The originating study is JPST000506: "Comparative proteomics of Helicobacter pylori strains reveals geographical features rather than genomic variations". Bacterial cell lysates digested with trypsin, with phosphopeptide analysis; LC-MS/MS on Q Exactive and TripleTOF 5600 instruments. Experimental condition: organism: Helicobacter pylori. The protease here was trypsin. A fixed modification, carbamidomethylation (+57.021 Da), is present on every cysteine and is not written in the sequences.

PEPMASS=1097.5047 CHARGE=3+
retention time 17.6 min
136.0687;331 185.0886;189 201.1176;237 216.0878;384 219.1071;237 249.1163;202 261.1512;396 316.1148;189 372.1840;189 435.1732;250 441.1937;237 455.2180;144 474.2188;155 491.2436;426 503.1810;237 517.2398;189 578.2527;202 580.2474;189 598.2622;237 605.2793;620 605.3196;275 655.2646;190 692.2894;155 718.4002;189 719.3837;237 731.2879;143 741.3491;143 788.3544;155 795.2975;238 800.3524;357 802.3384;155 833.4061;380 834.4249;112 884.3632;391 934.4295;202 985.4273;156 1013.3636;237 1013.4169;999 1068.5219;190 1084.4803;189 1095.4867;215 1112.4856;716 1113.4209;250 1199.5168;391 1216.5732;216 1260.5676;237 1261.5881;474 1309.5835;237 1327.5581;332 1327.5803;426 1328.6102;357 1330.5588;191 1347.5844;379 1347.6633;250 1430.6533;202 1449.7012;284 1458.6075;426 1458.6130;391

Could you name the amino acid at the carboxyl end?
Lysine (K)

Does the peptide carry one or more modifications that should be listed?
Modifications to report: none.

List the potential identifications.
FAYSHYDEVSQMVIATTSYYTDINTENK (very high)

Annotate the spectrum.
y2 261.1512
y3-H2O 372.1840
y4-NH3 474.2188
y4 491.2436
y5 605.2793
y7 833.4061
b7 884.3632
y8 934.4295
b8 1013.4169
a9 1084.4803
b9 1112.4856
b10 1199.5168
y10 1260.5676
y22++ 1261.5881
b11 1327.5581
y11-NH3 1330.5588
y11 1347.5844
y12-H2O 1430.6533
b12 1458.6075

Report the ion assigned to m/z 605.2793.
m/z 605.2793 is assigned as y5, that is, the last 5 residues (NTENK), charge 1+.

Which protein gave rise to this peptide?
Methyl-accepting chemotaxis protein (C2842_00550, A0AAC8N080, Helicobacter pylori), residues 168 to 195; number of other genes with the same peptide: 18.

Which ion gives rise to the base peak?
m/z 1013.4169: b8, the first 8 residues (FAYSHYDE), charge 1+.